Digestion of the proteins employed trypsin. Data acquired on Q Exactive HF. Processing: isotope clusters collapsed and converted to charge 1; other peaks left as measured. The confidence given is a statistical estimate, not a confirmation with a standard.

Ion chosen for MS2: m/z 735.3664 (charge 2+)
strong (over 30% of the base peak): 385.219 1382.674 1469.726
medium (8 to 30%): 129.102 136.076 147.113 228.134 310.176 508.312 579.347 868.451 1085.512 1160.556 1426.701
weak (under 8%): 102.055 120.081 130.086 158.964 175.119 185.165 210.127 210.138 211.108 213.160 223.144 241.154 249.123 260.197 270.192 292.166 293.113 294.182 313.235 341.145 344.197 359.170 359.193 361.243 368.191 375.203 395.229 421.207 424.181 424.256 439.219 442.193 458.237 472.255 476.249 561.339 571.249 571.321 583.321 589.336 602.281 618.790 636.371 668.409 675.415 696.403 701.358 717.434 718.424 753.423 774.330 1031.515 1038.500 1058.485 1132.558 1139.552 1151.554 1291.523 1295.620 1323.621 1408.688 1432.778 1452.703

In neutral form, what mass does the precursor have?
The value is 1468.718 Da, the product of (m/z − 1.00728) and 2.

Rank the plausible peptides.
RLDPTIGDYEYK 0.99

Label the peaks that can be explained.
147.113 = y1 | 310.176 = y2 | 439.219 = y3 | 602.281 = y4 | 774.330 = y6 | 1085.512 = y9 | 270.192 = b2 | 385.219 = b3 | 583.321 = b5 | 696.403 = b6 | 753.423 = b7 | 868.451 = b8 | 1031.515 = b9 | 1160.556 = b10 | 1323.621 = b11 | 129.102 = y1-H2O | 130.086 = y1-NH3 | 292.166 = y2-H2O | 421.207 = y3-H2O | 1295.620 = y11-H2O | 368.191 = b3-NH3 | 668.409 = a6 | 1132.558 = a10 | 1469.726 = precursor | 102.055 = E immonium | 136.076 = Y immonium

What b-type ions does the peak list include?
b2, b3, b5, b6, b7, b8, b9, b10 and b11.

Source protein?
tRNA (guanine(46)-N(7))-methyltransferase (NVIE_015460, A0A060HKM2), residues 91 to 102.

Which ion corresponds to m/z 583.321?
The ion observed at m/z 583.321 is b5. It represents the first 5 residues (RLDPT), charge 1+.